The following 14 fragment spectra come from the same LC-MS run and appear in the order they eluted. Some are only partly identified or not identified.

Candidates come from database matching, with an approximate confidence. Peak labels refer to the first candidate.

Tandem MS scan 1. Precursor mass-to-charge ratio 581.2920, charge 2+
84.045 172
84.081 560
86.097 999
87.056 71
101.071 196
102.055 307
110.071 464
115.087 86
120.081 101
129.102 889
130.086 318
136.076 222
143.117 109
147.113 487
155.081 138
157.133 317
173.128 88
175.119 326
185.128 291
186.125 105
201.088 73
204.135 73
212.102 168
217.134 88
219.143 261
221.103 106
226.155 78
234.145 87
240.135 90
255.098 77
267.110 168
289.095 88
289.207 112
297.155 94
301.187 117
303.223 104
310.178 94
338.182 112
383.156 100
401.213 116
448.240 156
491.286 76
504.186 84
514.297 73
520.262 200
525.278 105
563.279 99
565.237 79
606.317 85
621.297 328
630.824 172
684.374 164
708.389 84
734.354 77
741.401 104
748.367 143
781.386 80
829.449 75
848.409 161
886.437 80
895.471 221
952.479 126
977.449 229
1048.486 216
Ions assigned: y1+ = 147.11, y2+ = 234.15, y5+ = 491.29, y6+ = 606.32, y7+ = 734.35, y8+ = 848.41, y9+ = 977.45, y10+ = 1048.49, b2+ = 185.13, y1-H2O+ = 129.10, y1-NH3+ = 130.09, a2+ = 157.13, immonium E-H2O = 84.05, immonium K-NH3 = 84.08, immonium L/I = 86.10, immonium N = 87.06, immonium Q = 101.07, immonium E = 102.06
Suggested sequence: IAENQDSLGSK (confidence 0.99)
Share of listed intensity explained: 47%
Backbone bonds with an ion: 8 of 10

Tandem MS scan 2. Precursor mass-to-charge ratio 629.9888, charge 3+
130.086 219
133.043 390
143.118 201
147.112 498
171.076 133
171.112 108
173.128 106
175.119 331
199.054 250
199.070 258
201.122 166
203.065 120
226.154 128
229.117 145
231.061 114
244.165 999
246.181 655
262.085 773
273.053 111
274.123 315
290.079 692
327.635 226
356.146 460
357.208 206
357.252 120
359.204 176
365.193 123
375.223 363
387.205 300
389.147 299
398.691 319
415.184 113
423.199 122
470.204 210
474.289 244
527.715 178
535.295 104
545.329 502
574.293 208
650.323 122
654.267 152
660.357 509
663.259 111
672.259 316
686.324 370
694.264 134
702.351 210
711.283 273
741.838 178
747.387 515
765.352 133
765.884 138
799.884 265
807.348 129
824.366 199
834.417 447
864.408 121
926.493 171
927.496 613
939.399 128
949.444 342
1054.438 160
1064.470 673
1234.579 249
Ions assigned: y1+ = 175.12, y5+ = 574.29, y6+ = 702.35, b2+ = 201.12, a2+ = 173.13
Suggested sequence: LSRSN(+0.98)EKEQLQGLNDR (confidence 0.40); LSRSNEKEQ(+0.98)LQGLNDR (confidence 0.10)

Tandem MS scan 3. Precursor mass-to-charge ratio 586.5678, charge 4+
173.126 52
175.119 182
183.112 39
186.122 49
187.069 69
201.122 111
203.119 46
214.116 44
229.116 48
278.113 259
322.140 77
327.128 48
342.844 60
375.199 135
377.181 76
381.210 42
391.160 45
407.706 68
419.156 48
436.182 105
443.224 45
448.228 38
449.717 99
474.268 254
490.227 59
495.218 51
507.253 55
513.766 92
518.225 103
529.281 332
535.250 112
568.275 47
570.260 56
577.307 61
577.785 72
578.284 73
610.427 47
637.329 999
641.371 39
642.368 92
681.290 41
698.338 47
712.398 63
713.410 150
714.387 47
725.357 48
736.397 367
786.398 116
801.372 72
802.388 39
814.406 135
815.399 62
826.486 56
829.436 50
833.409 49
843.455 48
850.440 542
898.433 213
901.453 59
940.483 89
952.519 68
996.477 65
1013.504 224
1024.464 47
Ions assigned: y3+ = 381.21, y6+ = 801.37, y7+ = 898.43, y7++ = 449.72, y15+++ = 578.28, b6+ = 610.43, y2-NH3+ = 201.12, y18-H2O++ = 1013.50, b2-NH3+ = 183.11
Suggested sequence: KAVLVVHPDKATGQPYEQYAK via the M+1 peak (confidence 0.40)

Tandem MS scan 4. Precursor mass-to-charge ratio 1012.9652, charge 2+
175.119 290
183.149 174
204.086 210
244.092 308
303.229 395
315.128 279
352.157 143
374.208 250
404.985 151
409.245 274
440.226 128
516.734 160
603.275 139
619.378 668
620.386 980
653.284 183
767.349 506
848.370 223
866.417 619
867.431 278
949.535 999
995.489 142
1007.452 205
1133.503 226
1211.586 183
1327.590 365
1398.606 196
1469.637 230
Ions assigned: y1+ = 175.12, y7+ = 848.37, y10+ = 1133.50, y11+ = 1327.59, y12+ = 1398.61, y13+ = 1469.64, b2+ = 244.09, b3+ = 315.13, b9+ = 1007.45
Suggested sequence: NEAIQAAH(+57.02)DAVAQEGQC(+57.02)R (confidence 0.75)

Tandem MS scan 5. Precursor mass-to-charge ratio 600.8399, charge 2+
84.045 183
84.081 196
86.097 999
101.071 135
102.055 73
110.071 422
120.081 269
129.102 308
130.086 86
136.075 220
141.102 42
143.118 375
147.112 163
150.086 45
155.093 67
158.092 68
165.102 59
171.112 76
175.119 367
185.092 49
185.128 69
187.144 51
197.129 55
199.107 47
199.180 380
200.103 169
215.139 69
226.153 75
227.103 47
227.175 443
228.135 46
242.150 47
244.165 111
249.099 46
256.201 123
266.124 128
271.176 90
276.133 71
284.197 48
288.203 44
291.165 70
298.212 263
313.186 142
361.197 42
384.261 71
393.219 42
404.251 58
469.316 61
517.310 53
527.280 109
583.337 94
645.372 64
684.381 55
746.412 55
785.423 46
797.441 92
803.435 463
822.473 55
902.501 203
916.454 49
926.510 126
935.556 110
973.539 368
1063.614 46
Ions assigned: y1+ = 147.11, y3+ = 291.17, y4+ = 404.25, y8+ = 822.47, y9+ = 935.56, y10+ = 1063.61, b2+ = 266.12, y1-H2O+ = 129.10, y1-NH3+ = 130.09, b2-NH3+ = 249.10, b3-H2O+ = 361.20, immonium Q-NH3 = 84.05, immonium K-NH3 = 84.08, immonium L/I = 86.10, immonium Q = 101.07, immonium H = 110.07, immonium Y = 136.08
Suggested sequence: HQLYVGVLGSK (confidence 0.90)
Share of listed intensity explained: 36%
Backbone bonds with an ion: 6 of 10

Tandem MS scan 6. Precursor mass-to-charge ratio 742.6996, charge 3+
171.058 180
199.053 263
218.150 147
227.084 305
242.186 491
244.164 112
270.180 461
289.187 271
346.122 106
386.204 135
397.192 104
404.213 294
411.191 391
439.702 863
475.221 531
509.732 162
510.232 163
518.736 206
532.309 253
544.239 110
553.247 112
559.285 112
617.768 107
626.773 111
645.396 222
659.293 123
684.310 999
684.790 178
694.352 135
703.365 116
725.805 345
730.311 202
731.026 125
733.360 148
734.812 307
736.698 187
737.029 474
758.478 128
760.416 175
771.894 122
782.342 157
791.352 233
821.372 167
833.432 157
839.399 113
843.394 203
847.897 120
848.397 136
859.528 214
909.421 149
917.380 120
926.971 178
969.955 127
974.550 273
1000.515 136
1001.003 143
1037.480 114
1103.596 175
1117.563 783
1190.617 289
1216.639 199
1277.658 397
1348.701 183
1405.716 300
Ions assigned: none made
Suggested sequence: none found

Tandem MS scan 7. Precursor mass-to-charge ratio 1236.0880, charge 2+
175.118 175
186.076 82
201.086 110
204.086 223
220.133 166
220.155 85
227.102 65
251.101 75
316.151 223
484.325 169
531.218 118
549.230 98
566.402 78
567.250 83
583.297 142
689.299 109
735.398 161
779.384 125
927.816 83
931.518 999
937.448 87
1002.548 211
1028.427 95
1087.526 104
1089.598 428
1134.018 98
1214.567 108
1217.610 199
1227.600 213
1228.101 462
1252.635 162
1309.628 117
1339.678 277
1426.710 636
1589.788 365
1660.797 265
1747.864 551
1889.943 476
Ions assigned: y1+ = 175.12, y7+ = 735.40, y9+ = 931.52, y10+ = 1002.55, y11+ = 1089.60, y12+ = 1252.64, y13+ = 1339.68, y14+ = 1426.71, y15+ = 1589.79, y16+ = 1660.80, y17+ = 1747.86, b6+ = 567.25, b6-H2O+ = 549.23, YS internal = 251.10
Suggested sequence: SGYSTARSAYSSYSAPVSSSLSVR via the M+1 peak (confidence 0.90)
Share of listed intensity explained: 55%
Backbone bonds with an ion: 12 of 23

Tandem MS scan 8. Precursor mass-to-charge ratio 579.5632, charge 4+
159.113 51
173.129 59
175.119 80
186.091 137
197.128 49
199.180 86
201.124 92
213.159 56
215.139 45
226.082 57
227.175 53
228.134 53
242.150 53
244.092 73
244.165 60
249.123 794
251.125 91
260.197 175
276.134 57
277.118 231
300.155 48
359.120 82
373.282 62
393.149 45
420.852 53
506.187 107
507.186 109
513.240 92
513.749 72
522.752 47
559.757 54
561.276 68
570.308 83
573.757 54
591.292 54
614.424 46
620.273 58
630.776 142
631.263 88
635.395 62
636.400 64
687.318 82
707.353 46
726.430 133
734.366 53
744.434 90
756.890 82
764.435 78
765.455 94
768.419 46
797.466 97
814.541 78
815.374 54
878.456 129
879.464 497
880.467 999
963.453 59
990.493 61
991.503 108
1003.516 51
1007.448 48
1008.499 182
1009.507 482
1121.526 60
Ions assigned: y2+ = 260.20, y3+ = 373.28, y5+ = 614.42, y7+ = 814.54, b11++ = 573.76, b12++ = 630.78, b12+++ = 420.85, b13++ = 687.32
Suggested sequence: M(+15.99)PLATS(-18.01)TDHGHNLQTVQLLIK (confidence 0.15); M(+15.99)PLATST(-18.01)DHGHNLQTVQLLIK (confidence 0.10); M(+15.99)PLATSTD(-18.01)HGHNLQTVQLLIK (confidence 0.10); M(+15.99)PLAT(-18.01)STDHGHNLQTVQLLIK (confidence 0.05)
The doubt is over which residue is modified.

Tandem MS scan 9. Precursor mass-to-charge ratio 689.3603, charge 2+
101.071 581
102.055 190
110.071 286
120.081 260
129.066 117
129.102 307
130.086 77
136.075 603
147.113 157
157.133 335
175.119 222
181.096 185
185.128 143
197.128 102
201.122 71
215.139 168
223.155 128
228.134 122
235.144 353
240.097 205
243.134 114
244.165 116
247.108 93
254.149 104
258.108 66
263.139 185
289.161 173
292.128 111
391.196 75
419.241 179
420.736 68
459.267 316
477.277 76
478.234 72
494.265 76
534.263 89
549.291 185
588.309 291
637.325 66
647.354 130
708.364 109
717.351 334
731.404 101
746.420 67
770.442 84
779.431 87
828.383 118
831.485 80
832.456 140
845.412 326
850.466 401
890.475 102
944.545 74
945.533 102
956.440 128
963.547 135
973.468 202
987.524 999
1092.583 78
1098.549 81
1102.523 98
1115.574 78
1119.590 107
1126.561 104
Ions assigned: y1+ = 175.12, y3+ = 419.24, y4+ = 534.26, y5+ = 647.35, y6+ = 746.42, y8+ = 890.48, y9+ = 987.52, y9++ = 494.27, y10+ = 1115.57, b2+ = 263.14, b3+ = 391.20, y10-NH3+ = 1098.55, y10-H2O++ = 549.29, a2+ = 235.14, immonium Q = 101.07, immonium F = 120.08, immonium Y = 136.08
Suggested sequence: VYQPGSVLDFPR (confidence 0.99)
Share of listed intensity explained: 38%
Backbone bonds with an ion: 8 of 11

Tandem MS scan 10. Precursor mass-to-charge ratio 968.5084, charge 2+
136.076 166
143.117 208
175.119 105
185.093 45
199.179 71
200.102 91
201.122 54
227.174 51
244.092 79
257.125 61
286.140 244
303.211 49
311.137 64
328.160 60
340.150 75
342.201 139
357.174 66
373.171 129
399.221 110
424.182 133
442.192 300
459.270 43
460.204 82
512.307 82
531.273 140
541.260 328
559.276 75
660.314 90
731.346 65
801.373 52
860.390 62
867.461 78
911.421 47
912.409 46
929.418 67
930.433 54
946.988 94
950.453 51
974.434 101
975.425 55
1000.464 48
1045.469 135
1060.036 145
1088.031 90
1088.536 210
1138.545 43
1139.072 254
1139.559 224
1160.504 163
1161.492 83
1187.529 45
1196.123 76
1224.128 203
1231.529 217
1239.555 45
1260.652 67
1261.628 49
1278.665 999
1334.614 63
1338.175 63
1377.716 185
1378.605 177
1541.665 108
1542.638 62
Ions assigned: y1+ = 175.12, y7+ = 867.46, y11+ = 1278.67, b2+ = 286.14, b3+ = 373.17, b4+ = 460.20, b5+ = 559.28, y11-H2O+ = 1260.65, y11-NH3+ = 1261.63, b4-H2O+ = 442.19, b5-H2O+ = 541.26, a1+ = 143.12, a5+ = 531.27
Suggested sequence: (+57.02)-LDSSVVPNTVTEFTITR (confidence 0.35)

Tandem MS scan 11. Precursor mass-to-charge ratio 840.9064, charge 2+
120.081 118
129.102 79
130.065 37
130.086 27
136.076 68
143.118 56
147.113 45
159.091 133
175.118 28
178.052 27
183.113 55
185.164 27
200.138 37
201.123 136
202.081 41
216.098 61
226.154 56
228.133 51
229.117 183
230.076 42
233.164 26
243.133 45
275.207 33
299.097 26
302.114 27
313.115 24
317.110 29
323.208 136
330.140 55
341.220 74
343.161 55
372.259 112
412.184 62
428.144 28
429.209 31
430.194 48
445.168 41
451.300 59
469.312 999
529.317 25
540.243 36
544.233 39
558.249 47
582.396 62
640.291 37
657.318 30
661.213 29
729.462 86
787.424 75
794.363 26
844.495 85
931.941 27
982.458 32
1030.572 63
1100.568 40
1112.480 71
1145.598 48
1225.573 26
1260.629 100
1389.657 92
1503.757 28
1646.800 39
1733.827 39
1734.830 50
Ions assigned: y1+ = 147.11, y8+ = 794.36, y11+ = 1112.48, y12+ = 1225.57, b2+ = 229.12, y1-H2O+ = 129.10, y1-NH3+ = 130.09, a2+ = 201.12, immonium F = 120.08
Suggested sequence: DILNLGNFTESTDGGK (confidence 0.75)

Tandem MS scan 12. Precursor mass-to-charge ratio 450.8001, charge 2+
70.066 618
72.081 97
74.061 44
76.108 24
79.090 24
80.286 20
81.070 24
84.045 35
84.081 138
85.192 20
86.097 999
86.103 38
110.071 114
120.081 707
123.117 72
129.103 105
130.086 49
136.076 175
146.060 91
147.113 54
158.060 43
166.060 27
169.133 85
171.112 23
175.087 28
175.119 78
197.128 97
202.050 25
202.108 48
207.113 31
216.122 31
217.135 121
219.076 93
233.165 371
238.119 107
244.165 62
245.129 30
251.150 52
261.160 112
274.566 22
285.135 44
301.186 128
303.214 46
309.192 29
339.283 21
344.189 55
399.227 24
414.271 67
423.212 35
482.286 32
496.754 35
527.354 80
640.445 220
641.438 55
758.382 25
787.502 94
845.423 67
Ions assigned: y1+ = 147.11, y2+ = 244.17, y3+ = 301.19, y4+ = 414.27, y5+ = 527.35, y7+ = 787.50, b2+ = 261.16, y1-H2O+ = 129.10, y1-NH3+ = 130.09, a2+ = 233.17, LG internal = 171.11, immonium P = 70.07, immonium K-NH3 = 84.08, immonium L/I = 86.10, immonium F = 120.08
Suggested sequence: LFILLGPK (confidence 0.98)
Share of listed intensity explained: 60%
Backbone bonds with an ion: 7 of 7

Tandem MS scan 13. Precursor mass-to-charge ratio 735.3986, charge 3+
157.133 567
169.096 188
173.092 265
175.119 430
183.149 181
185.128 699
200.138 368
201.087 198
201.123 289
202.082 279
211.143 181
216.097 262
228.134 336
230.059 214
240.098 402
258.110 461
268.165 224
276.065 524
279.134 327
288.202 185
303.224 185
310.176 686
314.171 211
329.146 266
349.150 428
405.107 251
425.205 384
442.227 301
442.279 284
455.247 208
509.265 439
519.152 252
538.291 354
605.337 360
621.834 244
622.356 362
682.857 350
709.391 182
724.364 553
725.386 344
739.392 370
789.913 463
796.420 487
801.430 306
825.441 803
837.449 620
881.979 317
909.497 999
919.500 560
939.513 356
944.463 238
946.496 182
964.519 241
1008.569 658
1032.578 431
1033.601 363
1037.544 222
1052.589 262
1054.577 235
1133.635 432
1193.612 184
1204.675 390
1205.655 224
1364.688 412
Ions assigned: y1+ = 175.12, y4+ = 442.28, y5+ = 605.34, y7+ = 919.50, y8+ = 1032.58, y9+ = 1133.64, y10+ = 1204.68, y11+ = 1364.69, y11++ = 682.86, y12++ = 739.39, y13++ = 789.91, y14++ = 825.44, y15++ = 881.98, b2+ = 185.13, b3+ = 314.17, b4+ = 442.23, y18-NH3++ = 1037.54, b4-NH3+ = 425.21, b5-NH3+ = 538.29, b7-H2O+ = 709.39, a2+ = 157.13, PAV internal = 268.17, AEQ internal = 329.15
Suggested sequence: LAEQIATLC(+57.02)ATLK(+57.02)EYPAVR (confidence 0.50); LAEQIATLC(+57.02)ATLKE(+57.02)YPAVR (confidence 0.25)
The doubt is over which residue is modified.

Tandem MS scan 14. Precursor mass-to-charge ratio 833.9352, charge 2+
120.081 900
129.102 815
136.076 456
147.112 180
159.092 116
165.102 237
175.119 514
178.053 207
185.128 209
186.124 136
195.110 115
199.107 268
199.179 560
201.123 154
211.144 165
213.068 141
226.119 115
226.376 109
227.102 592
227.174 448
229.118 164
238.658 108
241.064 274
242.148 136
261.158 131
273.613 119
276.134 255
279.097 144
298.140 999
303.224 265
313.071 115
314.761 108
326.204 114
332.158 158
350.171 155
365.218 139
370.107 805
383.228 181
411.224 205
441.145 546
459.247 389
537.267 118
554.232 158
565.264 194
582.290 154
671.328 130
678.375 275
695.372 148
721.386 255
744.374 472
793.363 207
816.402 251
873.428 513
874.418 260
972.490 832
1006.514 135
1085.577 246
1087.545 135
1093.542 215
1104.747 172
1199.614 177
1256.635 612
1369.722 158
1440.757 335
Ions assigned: y1+ = 175.12, y3+ = 459.25, y6+ = 744.37, y7+ = 873.43, y8+ = 972.49, y9+ = 1085.58, y10+ = 1199.61, y11+ = 1256.64, y12+ = 1369.72, y13+ = 1440.76, b2+ = 227.10, b3+ = 298.14, b4+ = 411.22, b6+ = 582.29, b7+ = 695.37, b6-NH3+ = 565.26, a2+ = 199.11, a4+ = 383.23, AL internal = 185.13, VE-CO internal = 201.12, VE internal = 229.12, ALG internal = 242.15, immonium F = 120.08
Suggested sequence: PEALGNLVEGLDFHR (confidence 0.99)
Share of listed intensity explained: 47%
Backbone bonds with an ion: 10 of 14

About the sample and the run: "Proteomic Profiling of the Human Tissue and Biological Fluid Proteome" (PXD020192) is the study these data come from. Sample organism: Homo sapiens. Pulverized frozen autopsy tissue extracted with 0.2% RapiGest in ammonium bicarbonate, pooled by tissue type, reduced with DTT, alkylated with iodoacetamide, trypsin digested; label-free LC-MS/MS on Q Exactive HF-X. Sample details: material: frontal cortex; clinical group: normal. The protein sample was treated with trypsin for digestion. The fragments were produced by HCD.